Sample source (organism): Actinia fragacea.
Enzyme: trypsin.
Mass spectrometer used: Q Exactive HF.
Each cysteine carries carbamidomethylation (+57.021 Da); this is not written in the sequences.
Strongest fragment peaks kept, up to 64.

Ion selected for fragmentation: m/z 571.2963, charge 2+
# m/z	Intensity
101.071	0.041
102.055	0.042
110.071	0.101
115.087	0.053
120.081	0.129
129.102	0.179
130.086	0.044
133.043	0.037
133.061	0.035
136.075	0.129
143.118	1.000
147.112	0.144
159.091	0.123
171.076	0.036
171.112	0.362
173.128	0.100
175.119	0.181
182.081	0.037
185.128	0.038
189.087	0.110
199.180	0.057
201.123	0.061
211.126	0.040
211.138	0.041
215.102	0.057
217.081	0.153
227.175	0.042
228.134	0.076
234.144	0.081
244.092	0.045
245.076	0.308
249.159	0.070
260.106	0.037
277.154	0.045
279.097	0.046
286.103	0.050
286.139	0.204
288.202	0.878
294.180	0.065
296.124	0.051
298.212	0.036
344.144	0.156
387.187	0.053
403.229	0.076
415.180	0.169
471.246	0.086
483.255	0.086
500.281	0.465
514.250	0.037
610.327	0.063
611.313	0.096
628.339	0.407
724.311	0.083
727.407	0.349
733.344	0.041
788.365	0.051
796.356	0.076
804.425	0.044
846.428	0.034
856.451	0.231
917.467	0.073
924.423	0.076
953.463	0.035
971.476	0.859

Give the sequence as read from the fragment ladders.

Precursor m/z = 571.2963, charge = 2+, neutral mass = 1140.578 Da.

y ladder, starting at 19.018 for water plus a proton, read from the C-terminus:
y1 175.119: +156.101 = R
y2 288.202: +113.083 = L/I
y3 403.229: +115.027 = D
y4 500.281: +97.052 = P
y5 628.339: +128.058 = Q
y6 727.407: +99.068 = V
y7 856.451: +129.044 = E
y8 971.476: +115.025 = D
Whole peptide (MH+) minus the last y ion: 170.11 = a gap, perhaps A + V, or G + L/I

b ladder from the N-terminus, baseline proton = 1.007:
b2 171.112: +170.105 = a gap, perhaps A + V, or G + L/I
b3 286.139: +115.027 = D
b4 415.180: +129.041 = E
b5 514.250: +99.070 = V

These singly charged ions give only part of the sequence: <170.105>DEVQPDLR. Mass does not tell L from I, so L stands for either.

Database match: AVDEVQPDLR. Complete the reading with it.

AV accounts for the 170.105 gap (calc. 170.106).
Total: 1140.578 Da calculated, 1140.578 Da from the precursor.

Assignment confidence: almost certain, 99%
Fragment ions: 101.071: immonium Q; 102.055: immonium E; 143.118: a2; 171.112: b2; 175.119: y1; 215.102: VD internal; 217.081: DE-CO internal; 228.134: VQ internal; 245.076: DE internal; 286.139: b3; 288.202: y2; 344.144: VDE internal; 387.187: a4; 403.229: y3; 415.180: b4; 483.255: y4-NH3; 500.281: y4; 514.250: b5; 610.327: y5-H2O; 611.313: y5-NH3; 628.339: y5; 727.407: y6; 856.451: y7; 953.463: y8-H2O; 971.476: y8